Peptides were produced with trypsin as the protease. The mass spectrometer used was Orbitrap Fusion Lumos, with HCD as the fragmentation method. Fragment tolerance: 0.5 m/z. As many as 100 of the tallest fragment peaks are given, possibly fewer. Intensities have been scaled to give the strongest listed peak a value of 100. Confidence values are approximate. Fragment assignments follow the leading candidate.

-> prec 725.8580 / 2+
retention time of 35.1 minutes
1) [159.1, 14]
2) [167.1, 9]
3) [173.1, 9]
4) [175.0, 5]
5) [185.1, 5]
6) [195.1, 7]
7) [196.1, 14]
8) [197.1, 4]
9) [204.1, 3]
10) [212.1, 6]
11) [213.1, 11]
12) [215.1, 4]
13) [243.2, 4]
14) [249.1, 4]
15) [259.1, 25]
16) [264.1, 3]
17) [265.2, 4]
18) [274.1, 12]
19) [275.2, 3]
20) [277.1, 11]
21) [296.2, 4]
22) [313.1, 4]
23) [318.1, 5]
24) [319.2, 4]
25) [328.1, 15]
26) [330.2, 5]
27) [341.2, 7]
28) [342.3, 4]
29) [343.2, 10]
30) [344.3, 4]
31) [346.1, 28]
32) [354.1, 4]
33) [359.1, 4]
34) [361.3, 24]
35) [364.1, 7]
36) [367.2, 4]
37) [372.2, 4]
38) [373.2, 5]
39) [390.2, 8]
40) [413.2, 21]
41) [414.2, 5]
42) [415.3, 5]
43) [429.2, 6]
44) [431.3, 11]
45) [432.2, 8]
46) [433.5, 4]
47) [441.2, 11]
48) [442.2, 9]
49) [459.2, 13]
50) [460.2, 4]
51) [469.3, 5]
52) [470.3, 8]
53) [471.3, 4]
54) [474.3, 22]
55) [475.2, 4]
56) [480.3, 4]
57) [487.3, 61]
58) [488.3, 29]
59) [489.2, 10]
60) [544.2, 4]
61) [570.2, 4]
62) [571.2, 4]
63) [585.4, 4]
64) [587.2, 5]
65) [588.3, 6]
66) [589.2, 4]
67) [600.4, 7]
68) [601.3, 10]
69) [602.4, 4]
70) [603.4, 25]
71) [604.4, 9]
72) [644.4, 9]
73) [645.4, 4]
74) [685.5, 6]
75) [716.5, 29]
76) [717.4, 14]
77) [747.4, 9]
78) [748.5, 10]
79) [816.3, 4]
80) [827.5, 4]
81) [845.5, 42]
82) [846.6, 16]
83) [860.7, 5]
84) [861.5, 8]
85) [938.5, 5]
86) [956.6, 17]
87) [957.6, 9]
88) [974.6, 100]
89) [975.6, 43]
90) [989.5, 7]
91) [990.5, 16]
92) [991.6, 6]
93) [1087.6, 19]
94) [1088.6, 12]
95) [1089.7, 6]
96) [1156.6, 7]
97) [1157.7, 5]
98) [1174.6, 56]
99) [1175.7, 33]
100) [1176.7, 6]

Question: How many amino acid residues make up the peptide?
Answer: It has 12 residues.

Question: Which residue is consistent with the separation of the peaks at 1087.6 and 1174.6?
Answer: A gap of 87.0 fits serine (S), residue mass 87.0.

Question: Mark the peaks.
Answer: y1 +R = 175.0, y2 +V = 274.1, y3 +S = 361.3, y4 +L = 474.3, y5 +E = 603.4, y6 +L = 716.5, y7 +E = 845.5, y8 +E = 974.6, y9 +I = 1087.6, y10 +S = 1174.6, b2 +EM[Oxidation] = 277.1, b3 +S = 364.1, y3-H2O = 343.2, y5-H2O = 585.4, y7-H2O = 827.5, y10-H2O = 1156.6, b2-H2O = 259.1, b3-H2O = 346.1, b4-H2O = 459.2, b5-H2O = 588.3, a2 = 249.1, b4-H2O iso1 = 460.2, y4 iso1 = 475.2, y5 iso1 = 604.4, y6 iso1 = 717.4, y7 iso1 = 846.6, y8 iso1 = 975.6, y9 iso1 = 1088.6, y10-H2O iso1 = 1157.7, y10 iso1 = 1175.7

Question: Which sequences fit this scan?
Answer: EM[Oxidation]SIEELELSVR
ID confidence: 99%